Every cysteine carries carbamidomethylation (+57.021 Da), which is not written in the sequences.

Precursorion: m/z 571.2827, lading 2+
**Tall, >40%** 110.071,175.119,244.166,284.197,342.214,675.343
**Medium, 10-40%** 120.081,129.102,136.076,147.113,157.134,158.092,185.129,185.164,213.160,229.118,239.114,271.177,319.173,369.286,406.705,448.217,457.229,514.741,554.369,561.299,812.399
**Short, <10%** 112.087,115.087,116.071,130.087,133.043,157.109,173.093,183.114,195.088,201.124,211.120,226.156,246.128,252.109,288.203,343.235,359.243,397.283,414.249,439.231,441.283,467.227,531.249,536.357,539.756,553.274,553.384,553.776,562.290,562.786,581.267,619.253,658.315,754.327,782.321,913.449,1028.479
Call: LDTHNLESGR
Estimated probability: 0.99
Calculated monoisotopic mass: 1140.5523 Da | Precursor error: -1.3 ppm | Share of listed intensity explained: 49% | Bond coverage: 8 of 9 | Source protein: Semaphorin-3D (SEMA3D, O95025) | Position in protein: 171-180 | Species: Homo sapiens | Observed mass: 1140.551 Da
Annotation: 175.119 is y1 | 675.343 is y6 | 110.071 is imm H | 406.705 is y7 2+ | 457.229 is y8 2+ | 561.299 is y5 | 158.092 is y1-NH3 | 812.399 is y7 | 448.217 is y4 | 514.741 is y9 2+ | 229.118 is b2 | 239.114 is internal-TH | 319.173 is y3 | 913.449 is y8 | 112.087 is imm R-NH3 | 658.315 is y6-NH3 | 439.231 is a4 | 157.109 is y1-H2O | 201.124 is a2 | 211.120 is internal-TH-CO | 581.267 is b5 | 1028.479 is y9 | 553.274 is a5 | 252.109 is internal-HN | 467.227 is b4

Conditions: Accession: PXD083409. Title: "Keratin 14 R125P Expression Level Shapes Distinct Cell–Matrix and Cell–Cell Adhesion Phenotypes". Sample species: Homo sapiens. Conditions of this sample: material: integrin adhesion complexes from keratinocytes; time: 72 h culture; extract: DTBP-crosslinked integrin adhesion complex isolation, in-gel trypsin digestion. Enzyme: trypsin. The measurements were made on Q Exactive HF.